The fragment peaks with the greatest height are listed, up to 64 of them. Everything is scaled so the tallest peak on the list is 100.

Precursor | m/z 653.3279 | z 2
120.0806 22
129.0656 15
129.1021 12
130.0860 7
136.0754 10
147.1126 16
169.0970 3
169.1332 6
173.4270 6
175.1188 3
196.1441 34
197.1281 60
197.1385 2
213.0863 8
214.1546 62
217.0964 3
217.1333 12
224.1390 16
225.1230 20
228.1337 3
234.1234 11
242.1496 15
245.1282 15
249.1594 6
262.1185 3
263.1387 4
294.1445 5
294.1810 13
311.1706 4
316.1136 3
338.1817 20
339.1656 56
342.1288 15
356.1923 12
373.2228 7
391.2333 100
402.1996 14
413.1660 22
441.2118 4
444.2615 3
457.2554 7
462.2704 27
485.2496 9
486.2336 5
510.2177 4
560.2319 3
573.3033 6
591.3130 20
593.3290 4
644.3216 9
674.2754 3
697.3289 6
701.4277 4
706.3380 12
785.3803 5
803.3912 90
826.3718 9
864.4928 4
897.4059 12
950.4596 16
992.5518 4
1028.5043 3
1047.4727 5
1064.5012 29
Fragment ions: 147.1126 -> y1 | 294.1810 -> y2 | 391.2333 -> y3 | 462.2704 -> y4 | 591.3130 -> y5 | 706.3380 -> y6 | 803.3912 -> y7 | 402.1996 -> y7++ | 950.4596 -> y8 | 1064.5012 -> y9 | 242.1496 -> b2 | 356.1923 -> b3 | 129.1021 -> y1-H2O | 130.0860 -> y1-NH3 | 373.2228 -> y3-H2O | 444.2615 -> y4-H2O | 573.3033 -> y5-H2O | 785.3803 -> y7-H2O | 1047.4727 -> y9-NH3 | 224.1390 -> b2-H2O | 225.1230 -> b2-NH3 | 338.1817 -> b3-H2O | 339.1656 -> b3-NH3 | 485.2496 -> b4-H2O | 486.2336 -> b4-NH3 | 697.3289 -> b6-H2O | 826.3718 -> b7-H2O | 897.4059 -> b8-H2O | 214.1546 -> a2 | 644.3216 -> parent-H2O++ | 169.0970 -> internal AP | 213.0863 -> internal PD | 217.1333 -> internal FP-CO | 228.1337 -> internal IN | 234.1234 -> internal NF-CO | 245.1282 -> internal FP | 262.1185 -> internal NF | 316.1136 -> internal DEA | 342.1288 -> internal PDE | 413.1660 -> internal PDEA | 510.2177 -> internal PDEAP | 120.0806 -> imm(F)
Suggested sequence: QINFPDEAPFK, 99%
PTMs: none
Monoisotopic mass: 1304.6401 Da
Precursor mass error: +0.9 ppm
Explained intensity: 80%
Bond coverage: 9 of 10
Source protein: Bet v I/Major latex protein domain-containing protein (BVRB_7g165090, A0A0J8C0U2)
Taxon: Beta vulgaris
Neutral mass: 1304.641 Da

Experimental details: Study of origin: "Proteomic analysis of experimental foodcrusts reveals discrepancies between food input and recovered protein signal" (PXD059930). Proteins were subjected to digestion with trypsin. Instrument = Orbitrap Fusion; fragmentation = HCD.